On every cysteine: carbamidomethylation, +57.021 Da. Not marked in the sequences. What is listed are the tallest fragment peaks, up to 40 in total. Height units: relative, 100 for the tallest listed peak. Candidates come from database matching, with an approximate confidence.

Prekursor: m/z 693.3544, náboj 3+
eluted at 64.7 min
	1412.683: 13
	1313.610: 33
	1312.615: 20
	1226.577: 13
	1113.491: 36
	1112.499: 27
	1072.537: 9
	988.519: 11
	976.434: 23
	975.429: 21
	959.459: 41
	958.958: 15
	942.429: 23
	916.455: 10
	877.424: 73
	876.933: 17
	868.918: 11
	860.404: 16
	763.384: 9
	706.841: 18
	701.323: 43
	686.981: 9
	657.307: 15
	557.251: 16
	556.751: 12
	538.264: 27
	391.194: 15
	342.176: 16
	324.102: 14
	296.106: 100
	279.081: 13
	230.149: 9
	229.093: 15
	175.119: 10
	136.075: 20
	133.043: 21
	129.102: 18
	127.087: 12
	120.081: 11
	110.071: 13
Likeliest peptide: TKVEAFQTTISK(+43.01)YFSER, 40%; something else, 60%
Ion assignments: 120.08 [imm. F] | 136.08 [imm. Y] | 175.12 [y1] | 230.15 [b2] | 391.19 [y3] | 538.26 [y4] | 701.32 [y5] | 916.46 [y15-NH3²⁺] | 942.43 [y7-NH3] | 959.46 [y7] | 988.52 [b9-H2O] | 1072.54 [y8]

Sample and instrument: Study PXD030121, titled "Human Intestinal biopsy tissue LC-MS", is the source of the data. The sample originates from Homo sapiens. Sample details: material: colon biopsy tissue; clinical group: severe ulcerative colitis; treatment: none (no infliximab history). The proteins had been digested by trypsin. MS instrument: Orbitrap Exploris 480 | fragmentation: HCD.